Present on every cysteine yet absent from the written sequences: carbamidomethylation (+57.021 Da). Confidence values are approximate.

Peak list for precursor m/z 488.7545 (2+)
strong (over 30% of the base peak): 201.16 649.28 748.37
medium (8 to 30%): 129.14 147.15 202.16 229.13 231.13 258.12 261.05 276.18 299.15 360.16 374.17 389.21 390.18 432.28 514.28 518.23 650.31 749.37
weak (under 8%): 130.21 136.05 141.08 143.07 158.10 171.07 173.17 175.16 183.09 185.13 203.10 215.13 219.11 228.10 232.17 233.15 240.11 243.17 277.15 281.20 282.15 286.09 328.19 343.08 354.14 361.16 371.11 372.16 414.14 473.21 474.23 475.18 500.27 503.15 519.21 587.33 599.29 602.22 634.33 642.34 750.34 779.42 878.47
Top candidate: DLVMELEK, 0.99
Calculated mass: 975.4947 Da; Mass error: -0.2 ppm; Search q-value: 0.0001; Protein's organism: Trichodesmium erythraeum
Matched peaks: y1-H2O (129.14), y1 (147.15), a2 (201.16), b2 (229.13), y2-H2O (258.12), y2 (276.18), b3 (328.19), y3-NH3 (372.16), y3 (389.21), y4-H2O (500.27), y4 (518.23), y4 iso1 (519.21), y5 (649.28), y5 iso1 (650.31), y6 (748.37), y6 iso1 (749.37)

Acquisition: Organism(s): Trichodesmium erythraeum IMS101. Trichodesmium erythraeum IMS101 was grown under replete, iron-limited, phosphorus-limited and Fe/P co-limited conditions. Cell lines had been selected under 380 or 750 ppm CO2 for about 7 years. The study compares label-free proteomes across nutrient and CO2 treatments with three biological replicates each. Sample conditions: strain: IMS101. Protein digestion was performed with trypsin. The peptides were measured on Orbitrap Fusion. Expect fragment mass errors of up to 0.5 m/z.